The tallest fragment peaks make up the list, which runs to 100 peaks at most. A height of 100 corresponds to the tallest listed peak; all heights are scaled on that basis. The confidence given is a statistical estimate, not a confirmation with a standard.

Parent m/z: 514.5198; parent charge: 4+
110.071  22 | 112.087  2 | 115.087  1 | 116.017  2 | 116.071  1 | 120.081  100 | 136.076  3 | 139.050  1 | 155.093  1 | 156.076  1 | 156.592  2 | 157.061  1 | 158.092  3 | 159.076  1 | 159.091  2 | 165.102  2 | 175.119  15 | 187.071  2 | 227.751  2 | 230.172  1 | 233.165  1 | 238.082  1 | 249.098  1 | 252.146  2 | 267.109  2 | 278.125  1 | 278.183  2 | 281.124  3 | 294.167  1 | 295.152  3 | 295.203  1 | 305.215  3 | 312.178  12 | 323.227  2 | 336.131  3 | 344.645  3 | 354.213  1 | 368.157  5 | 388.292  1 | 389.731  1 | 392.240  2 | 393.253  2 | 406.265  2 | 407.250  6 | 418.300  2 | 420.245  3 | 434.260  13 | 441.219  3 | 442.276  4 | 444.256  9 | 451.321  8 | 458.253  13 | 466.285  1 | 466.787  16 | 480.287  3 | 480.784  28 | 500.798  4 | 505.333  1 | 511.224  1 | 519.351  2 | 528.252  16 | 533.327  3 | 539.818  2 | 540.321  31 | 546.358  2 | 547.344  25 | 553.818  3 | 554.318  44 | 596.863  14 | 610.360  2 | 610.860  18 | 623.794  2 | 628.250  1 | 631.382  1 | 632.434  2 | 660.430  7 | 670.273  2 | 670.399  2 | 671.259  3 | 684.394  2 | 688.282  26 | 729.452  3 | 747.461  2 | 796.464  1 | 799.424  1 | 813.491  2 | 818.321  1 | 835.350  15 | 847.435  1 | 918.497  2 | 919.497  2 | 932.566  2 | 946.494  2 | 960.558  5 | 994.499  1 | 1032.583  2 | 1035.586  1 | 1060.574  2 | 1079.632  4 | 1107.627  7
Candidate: [+304.2071]-RPPSAFFLFC[+57.0215]SEHR
Confidence: 99%
Runners-up: none
Error: +1.0 ppm
Matched intensity: 59%
Backbone bonds with an ion: 9 of 13
Protein's organism: Homo sapiens
Neutral mass: 2054.050 Da
Residues whose order the peaks leave open: R1-A5
Identified fragments: imm. H at 110.071; imm. R-NH3 at 112.087; imm. F at 120.081; y2^2+ at 156.592; y1-NH3 at 158.092; int. SA at 159.076; y1 at 175.119; int. EH-H2O at 249.098; int. EH at 267.109; y2-H2O at 294.167; y2-NH3 at 295.152; whole tag at 305.215; y2 at 312.178; y5-NH3^2+ at 336.131; y5^2+ at 344.645; b5^2+ at 407.250; y3 at 441.219; b6^2+ at 480.784; y4-NH3 at 511.224; y4 at 528.252; b7^2+ at 554.318; b8^2+ at 610.860; y5-H2O at 670.273; y5-NH3 at 671.259; b9^2+ at 684.394; y5 at 688.282; b5-NH3 at 796.464; b5 at 813.491; y6-NH3 at 818.321; y6 at 835.350; a6 at 932.566; b6 at 960.558; a7 at 1079.632; b7 at 1107.627

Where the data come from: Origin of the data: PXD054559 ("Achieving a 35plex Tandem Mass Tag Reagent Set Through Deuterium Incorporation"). The sample comes from Homo sapiens. Recorded for this sample: material: cells. Enzymatic digestion was performed using trypsin. How were the ions fragmented? By HCD.